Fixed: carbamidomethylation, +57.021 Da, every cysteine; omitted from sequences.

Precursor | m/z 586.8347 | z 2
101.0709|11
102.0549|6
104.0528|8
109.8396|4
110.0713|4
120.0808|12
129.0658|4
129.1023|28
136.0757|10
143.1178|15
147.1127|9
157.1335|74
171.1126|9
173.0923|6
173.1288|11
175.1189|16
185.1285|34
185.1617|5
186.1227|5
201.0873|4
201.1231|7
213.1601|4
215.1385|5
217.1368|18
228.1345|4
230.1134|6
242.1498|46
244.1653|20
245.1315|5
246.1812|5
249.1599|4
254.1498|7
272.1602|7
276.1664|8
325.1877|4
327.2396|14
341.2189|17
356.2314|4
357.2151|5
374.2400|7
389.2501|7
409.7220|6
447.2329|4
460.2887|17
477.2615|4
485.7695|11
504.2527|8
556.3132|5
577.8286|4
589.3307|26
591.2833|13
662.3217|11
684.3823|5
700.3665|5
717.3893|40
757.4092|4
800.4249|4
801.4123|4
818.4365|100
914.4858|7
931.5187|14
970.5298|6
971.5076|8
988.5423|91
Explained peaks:
y1: 175.1189
y2: 276.1664
y3: 389.2501
y4: 460.2887
y5: 589.3307
y6: 717.3893
y7: 818.4365
y7(2+): 409.7220
y8: 931.5187
y9: 988.5423
b2: 185.1285
b3: 242.1498
y6-17: 700.3665
y7-18: 800.4249
y7-17: 801.4123
y8-17: 914.4858
y9-18: 970.5298
y9-17: 971.5076
y9-18(2+): 485.7695
a2: 157.1335
precursor-18(2+): 577.8286
LG-28 internal: 143.1178
LG internal: 171.1126
EA-28 internal: 173.0923
EA internal: 201.0873
LT internal: 215.1385
TQ internal: 230.1134
GLT-18 internal: 254.1498
GLT internal: 272.1602
imm(Q): 101.0709
imm(E): 102.0549
Possible identities:
1. ALGLTQEALTR (firm, 99%)
Monoisotopic mass: 1171.6561 Da
Error: -1.1 ppm
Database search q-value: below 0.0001
Measured neutral mass: 1171.655 Da
Order not fixed by the main ion series: A1-L2
Probably co-isolated: MLAGKPYFSVASGGGTGR/3 at m/z 585.97, with b2 245.1315, y5 447.2329, y6 504.2527, y7 591.2833, y8 662.3217

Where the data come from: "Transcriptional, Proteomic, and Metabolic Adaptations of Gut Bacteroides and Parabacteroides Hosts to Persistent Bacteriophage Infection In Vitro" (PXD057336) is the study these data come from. Protein digestion was performed with trypsin. Measured on Orbitrap Exploris 480 (HCD).